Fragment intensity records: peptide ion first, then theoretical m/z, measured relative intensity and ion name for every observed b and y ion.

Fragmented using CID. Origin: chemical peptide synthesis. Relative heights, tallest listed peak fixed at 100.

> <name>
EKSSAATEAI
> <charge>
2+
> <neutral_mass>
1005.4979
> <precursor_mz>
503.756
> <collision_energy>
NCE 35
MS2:
203.139 [34] y2
258.145 [7] b2
332.182 [24] y3
338.169 [2] b7 2+
345.177 [5] b3
402.690 [16] b8 2+
432.209 [10] b4
433.229 [95] y4
438.209 [100] b9 2+
574.283 [29] b6
575.304 [16] y6
662.336 [7] y7
675.331 [28] b7
749.368 [31] y8
804.373 [48] b8
875.411 [91] b9
877.463 [2] y9
//

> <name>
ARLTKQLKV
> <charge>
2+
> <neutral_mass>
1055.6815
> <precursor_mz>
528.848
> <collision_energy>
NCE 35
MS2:
228.146 [2] b2
246.181 [7] y2
341.230 [2] b3
359.265 [3] y3
406.261 [8] b7 2+
415.279 [2] y7 2+
442.277 [3] b4
470.309 [100] b8 2+
487.324 [2] y4
570.372 [8] b5
698.431 [10] b6
811.515 [27] b7
829.551 [3] y7
//

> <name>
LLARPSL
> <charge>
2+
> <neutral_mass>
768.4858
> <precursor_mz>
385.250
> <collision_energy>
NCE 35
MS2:
227.175 [34] b2
227.660 [4] b4 2+
298.213 [2] b3
316.187 [4] y3
319.703 [2] b6 2+
328.708 [2] y6 2+
454.314 [5] b4
472.288 [4] y4
543.325 [100] y5
638.398 [2] b6
656.409 [7] y6
//